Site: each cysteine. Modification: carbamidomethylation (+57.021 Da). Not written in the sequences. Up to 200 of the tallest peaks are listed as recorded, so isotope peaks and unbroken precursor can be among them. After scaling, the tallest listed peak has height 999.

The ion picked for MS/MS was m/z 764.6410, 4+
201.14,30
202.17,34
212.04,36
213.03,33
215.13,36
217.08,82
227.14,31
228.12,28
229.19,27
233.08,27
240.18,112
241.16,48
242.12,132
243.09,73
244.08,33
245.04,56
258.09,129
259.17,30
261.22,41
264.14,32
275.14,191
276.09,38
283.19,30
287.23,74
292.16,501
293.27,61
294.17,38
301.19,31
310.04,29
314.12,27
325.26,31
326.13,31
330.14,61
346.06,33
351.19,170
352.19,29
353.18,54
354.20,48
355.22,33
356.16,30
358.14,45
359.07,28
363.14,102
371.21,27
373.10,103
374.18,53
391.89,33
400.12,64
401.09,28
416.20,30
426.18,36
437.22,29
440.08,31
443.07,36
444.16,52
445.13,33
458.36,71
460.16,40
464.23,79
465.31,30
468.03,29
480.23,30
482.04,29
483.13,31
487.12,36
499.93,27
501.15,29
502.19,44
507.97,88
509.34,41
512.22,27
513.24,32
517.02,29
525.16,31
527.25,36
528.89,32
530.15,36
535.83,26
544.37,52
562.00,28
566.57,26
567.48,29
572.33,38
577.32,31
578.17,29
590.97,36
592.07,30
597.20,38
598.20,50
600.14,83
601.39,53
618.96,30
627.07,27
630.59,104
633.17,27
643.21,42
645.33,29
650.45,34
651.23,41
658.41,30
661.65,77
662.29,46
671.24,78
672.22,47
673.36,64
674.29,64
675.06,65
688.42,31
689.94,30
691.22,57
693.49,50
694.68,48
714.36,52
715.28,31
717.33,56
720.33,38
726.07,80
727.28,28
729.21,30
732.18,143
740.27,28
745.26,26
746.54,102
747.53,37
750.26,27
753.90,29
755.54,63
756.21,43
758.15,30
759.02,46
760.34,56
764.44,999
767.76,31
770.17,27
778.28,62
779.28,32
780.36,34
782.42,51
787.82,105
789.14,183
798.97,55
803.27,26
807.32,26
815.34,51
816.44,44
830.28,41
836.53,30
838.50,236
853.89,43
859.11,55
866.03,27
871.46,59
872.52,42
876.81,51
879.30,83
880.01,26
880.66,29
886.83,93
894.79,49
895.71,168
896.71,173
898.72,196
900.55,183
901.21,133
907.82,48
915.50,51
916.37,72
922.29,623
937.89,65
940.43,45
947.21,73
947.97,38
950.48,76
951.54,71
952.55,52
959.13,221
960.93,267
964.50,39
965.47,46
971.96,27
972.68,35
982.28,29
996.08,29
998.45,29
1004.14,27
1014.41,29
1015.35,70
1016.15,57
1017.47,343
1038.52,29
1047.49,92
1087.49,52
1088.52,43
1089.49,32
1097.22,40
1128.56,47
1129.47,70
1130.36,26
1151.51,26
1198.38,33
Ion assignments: 351.19 = y3, 464.23 = y4, 577.32 = y5, 691.22 = y6, 778.28 = y7, 950.48 = y9, 947.21 = y17 2+, 922.29 = y26 3+, 292.16 = b2, 363.14 = b3, 662.29 = b7, 746.54 = b14 2+, 673.36 = y6-H2O, 879.30 = y8 or y24 3+, 352.19 = y3 iso1, 465.31 = y4 iso1, 779.28 = y7 iso1
Candidate sequences:
#1 YQAGGANHYSISELLKPFQATSNLIGM(ox)K selected as M+1 (probable, 90%)
Modified residues: oxidation on M27 | Share of listed intensity explained: 17% | Bond coverage: 11 of 27

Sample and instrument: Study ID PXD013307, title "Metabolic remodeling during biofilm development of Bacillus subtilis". Species sampled: Bacillus subtilis subsp. subtilis NCIB 3610 = ATCC 6051 = DSM 10. Sample details: strain: NCIB 3610; material: pellicle biofilm cells; time: 28 h. Protease: trypsin. Fragmented using HCD. Fragment tolerance: 0.5 m/z.